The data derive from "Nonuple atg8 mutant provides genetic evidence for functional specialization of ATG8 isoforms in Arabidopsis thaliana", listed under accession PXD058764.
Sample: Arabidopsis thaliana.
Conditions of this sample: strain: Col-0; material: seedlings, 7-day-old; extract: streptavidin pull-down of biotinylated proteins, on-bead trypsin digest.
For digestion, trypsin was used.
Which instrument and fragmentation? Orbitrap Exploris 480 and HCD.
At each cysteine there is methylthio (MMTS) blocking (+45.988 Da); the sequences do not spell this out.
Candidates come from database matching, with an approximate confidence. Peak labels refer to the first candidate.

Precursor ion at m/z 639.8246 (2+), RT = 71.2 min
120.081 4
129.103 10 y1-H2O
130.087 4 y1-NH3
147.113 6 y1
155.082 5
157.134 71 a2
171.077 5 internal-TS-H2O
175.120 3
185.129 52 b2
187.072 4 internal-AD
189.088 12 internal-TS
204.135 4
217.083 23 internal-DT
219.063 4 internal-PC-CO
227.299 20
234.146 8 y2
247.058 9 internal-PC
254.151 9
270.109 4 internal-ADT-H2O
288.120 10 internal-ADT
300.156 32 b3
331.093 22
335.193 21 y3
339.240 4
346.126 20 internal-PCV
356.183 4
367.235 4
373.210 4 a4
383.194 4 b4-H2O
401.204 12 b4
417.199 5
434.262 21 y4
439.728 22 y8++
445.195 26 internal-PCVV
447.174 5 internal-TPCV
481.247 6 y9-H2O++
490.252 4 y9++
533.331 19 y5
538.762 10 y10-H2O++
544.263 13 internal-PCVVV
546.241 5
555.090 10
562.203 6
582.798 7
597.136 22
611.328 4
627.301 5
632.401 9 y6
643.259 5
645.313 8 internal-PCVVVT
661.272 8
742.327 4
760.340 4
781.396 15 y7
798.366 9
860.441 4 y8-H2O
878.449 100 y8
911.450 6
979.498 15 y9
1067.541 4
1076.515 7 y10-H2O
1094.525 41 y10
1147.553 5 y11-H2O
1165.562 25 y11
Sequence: LADTPCVVVTSK - very high
Modified residues: only the fixed ones; Chemical formula: C54H95N13O18S2; Theoretical neutral mass: 1277.6359 Da; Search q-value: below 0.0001; Residues the ladder does not order: none